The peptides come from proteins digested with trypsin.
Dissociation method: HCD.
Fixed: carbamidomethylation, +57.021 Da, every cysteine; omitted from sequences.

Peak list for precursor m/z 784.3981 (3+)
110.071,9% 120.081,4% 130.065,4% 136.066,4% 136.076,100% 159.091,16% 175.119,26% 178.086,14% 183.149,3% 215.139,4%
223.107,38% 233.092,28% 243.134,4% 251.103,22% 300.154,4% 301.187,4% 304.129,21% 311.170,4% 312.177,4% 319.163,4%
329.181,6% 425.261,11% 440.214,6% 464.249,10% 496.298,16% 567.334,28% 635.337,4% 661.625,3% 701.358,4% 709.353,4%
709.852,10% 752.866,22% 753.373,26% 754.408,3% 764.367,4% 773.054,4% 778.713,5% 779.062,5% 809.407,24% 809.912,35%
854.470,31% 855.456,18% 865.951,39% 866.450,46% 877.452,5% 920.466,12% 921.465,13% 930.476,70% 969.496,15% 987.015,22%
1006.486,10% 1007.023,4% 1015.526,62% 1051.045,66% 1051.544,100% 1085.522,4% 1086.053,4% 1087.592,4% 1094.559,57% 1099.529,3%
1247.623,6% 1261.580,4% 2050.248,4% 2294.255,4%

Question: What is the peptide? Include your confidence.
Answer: {"YSAGLELLSRYEDTWAALHR": 0.99}

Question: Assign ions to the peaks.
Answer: Imm-Y 136.076 | y18²⁺ 13C 1051.544 | y15²⁺ 930.476 | y18²⁺ 1051.045 | y17²⁺ 1015.526 | y19²⁺ 1094.559 | y14²⁺ 13C 866.450 | y14²⁺ 865.951 | a2 223.107 | y13²⁺ 13C 809.912 | y7 854.470 | b2-H2O 233.092 | y5 567.334 | y12²⁺ 13C 753.373 | y1 175.119 | y13²⁺ 809.407 | b2 251.103 | y16²⁺ 987.015 | y12²⁺ 752.866 | b3-H2O 304.129 | Imm-W 159.091 | y4 496.298 | y8 969.496 | y15-H2O²⁺ 921.465 | y3 425.261 | Imm-H 110.071 | internal SAGL 329.181 | precursor-NH3³⁺ 778.713 | y10 1261.580 | internal LE 243.134 | y19-NH3²⁺ 1086.053 | y2 312.177 | y17-NH3²⁺ 1007.023 | internal LE-CO 215.139 | internal GLE 300.154 | y11²⁺ 709.353

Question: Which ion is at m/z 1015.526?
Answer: Ion y17²⁺ is the peak at m/z 1015.526: the last 17 residues (GLELLSRYEDTWAALHR), charge 2+.

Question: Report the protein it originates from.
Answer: Dysbindin (DTNBP1, Q96EV8), residues 45 to 64.

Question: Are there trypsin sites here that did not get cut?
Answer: The enzyme failed to cut after R10, giving a count of 1.